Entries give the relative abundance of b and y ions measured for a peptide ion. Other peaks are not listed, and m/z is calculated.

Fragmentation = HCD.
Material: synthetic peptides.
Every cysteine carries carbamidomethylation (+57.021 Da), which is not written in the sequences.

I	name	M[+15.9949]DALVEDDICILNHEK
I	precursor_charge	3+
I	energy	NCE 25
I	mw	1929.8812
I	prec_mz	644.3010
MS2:
147.113(153) "y1"
263.070(488) "b2"
276.155(38) "y2"
334.107(529) "b3"
377.216(38) "y6++"
413.214(61) "y3"
447.191(154) "b4"
457.232(124) "y7++"
513.774(80) "y8++"
527.257(141) "y4"
546.259(87) "b5"
571.287(70) "y9++"
628.801(147) "y10++"
640.341(244) "y5"
675.302(37) "b6"
693.322(619) "y11++"
742.856(999) "y12++"
753.425(163) "y6"
799.398(742) "y13++"
834.917(506) "y14++"
892.430(151) "y15++"
905.356(148) "b8"
913.456(305) "y7"
1018.440(51) "b9"
1026.540(70) "y8"
1141.567(57) "y9"
1178.470(31) "b10"
1256.594(58) "y10"
1385.637(63) "y11"

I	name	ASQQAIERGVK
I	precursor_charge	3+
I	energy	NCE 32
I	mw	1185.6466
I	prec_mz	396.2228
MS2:
147.113(682) "y1"
159.076(589) "b2"
230.156(60) "y4++"
246.181(63) "y2"
287.135(26) "b3"
294.677(249) "y5++"
303.203(163) "y3"
351.219(341) "y6++"
386.737(691) "y7++"
415.194(111) "b4"
450.767(374) "y8++"
459.304(372) "y4"
486.231(9) "b5"
514.796(123) "y9++"
520.778(11) "b10++"
558.312(471) "y10++"
588.346(763) "y5"
701.430(665) "y6"
772.468(999) "y7"
900.526(396) "y8"

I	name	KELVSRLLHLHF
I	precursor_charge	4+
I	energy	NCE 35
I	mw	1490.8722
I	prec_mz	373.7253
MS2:
166.086(628) "y1"
258.145(45) "b2"
277.148(119) "y4++"
303.145(999) "y2"
333.690(16) "y5++"
341.535(18) "y8+++"
357.219(134) "b6++"
374.557(103) "y9+++"
390.232(10) "y6++"
397.252(12) "b10+++"
412.252(69) "y10+++"
413.761(36) "b7++"
416.229(205) "y3"
468.282(33) "y7++"
470.303(90) "b8++"
511.798(428) "y8++"
538.832(163) "b9++"
553.288(135) "y4"
557.329(14) "b5"
561.333(419) "y9++"
595.374(27) "b10++"
617.875(47) "y10++"
666.372(32) "y5"
713.430(12) "b6"
779.456(17) "y6"
826.515(19) "b7"
939.599(23) "b8"
1076.657(14) "b9"

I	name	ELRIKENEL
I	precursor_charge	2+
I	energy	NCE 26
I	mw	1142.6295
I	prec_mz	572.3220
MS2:
132.102(63) "y1"
243.134(228) "b2"
261.145(48) "y2"
375.187(76) "y3"
385.232(21) "b6++"
399.235(150) "b3"
442.253(194) "b7++"
451.259(52) "y7++"
504.230(53) "y4"
506.775(999) "b8++"
507.801(680) "y8++"
512.319(165) "b4"
632.325(67) "y5"
640.414(313) "b5"
745.409(65) "y6"
769.457(250) "b6"
883.500(164) "b7"
901.510(49) "y7"
1012.542(34) "b8"

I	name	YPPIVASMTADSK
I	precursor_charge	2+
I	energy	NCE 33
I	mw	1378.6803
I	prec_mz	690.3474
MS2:
147.113(106) "y1"
234.145(216) "y2"
261.123(414) "b2"
349.172(49) "y3"
358.176(78) "b3"
420.209(42) "y4"
471.260(52) "b4"
521.257(99) "y5"
560.289(135) "y11++"
570.329(32) "b5"
608.816(999) "y12++"
641.366(17) "b6"
652.297(54) "y6"
739.329(165) "y7"
810.366(260) "y8"
909.435(290) "y9"
1022.519(85) "y10"
1031.523(9) "b10"
1119.571(931) "y11"
1216.624(17) "y12"

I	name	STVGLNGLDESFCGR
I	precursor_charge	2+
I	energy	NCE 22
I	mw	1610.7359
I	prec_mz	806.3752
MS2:
175.119(41) "y1"
189.087(106) "b2"
232.140(216) "y2"
288.155(65) "b3"
345.177(306) "b4"
392.171(237) "y3"
458.261(330) "b5"
539.240(207) "y4"
572.304(224) "b6"
577.748(76) "y10++"
626.271(341) "y5"
629.325(72) "b7"
634.290(95) "y11++"
662.801(458) "y12++"
712.335(982) "y13++"
742.409(105) "b8"
755.314(280) "y6"
762.859(51) "y14++"
857.436(80) "b9"
870.341(763) "y7"
983.425(194) "y8"
986.479(58) "b10"
1040.447(831) "y9"
1073.511(41) "b11"
1154.490(999) "y10"
1220.579(22) "b12"
1267.574(138) "y11"
1324.595(407) "y12"
1380.610(35) "b13"
1423.663(56) "y13"

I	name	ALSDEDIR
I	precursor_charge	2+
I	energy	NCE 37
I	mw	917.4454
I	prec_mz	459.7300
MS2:
175.119(170) "y1"
185.128(127) "b2"
272.160(5) "b3"
288.203(999) "y2"
403.230(57) "y3"
532.273(161) "y4"
647.299(85) "y5"
734.332(464) "y6"
847.416(14) "y7"

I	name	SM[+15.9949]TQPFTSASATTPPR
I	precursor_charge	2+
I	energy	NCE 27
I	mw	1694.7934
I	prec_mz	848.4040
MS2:
175.119(10) "y1"
235.075(275) "b2"
272.172(9) "y2"
336.122(101) "b3"
369.224(234) "y3"
464.181(155) "b4"
470.272(42) "y4"
561.234(9) "b5"
568.291(3) "y11++"
571.320(34) "y5"
616.817(100) "y12++"
642.357(33) "y6"
680.846(12) "y13++"
708.302(20) "b6"
729.389(76) "y7"
731.370(10) "y14++"
800.426(64) "y8"
809.350(17) "b7"
887.458(120) "y9"
896.382(7) "b8"
967.419(7) "b9"
988.506(126) "y10"
1054.451(5) "b10"
1125.488(5) "b11"
1135.574(43) "y11"
1226.536(6) "b12"
1232.627(999) "y12"
1327.583(10) "b13"
1360.686(35) "y13"
1461.733(59) "y14"

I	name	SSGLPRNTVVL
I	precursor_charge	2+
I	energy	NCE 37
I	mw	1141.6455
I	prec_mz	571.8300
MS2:
132.102(291) "y1"
175.071(166) "b2"
231.170(410) "y2"
232.093(297) "b3"
345.177(78) "b4"
407.214(35) "b8++"
598.331(50) "b6"
701.430(25) "y6"
712.374(93) "b7"
798.483(999) "y7"
813.421(521) "b8"
912.490(990) "b9"
968.589(203) "y9"
1011.558(168) "b10"
1055.621(21) "y10"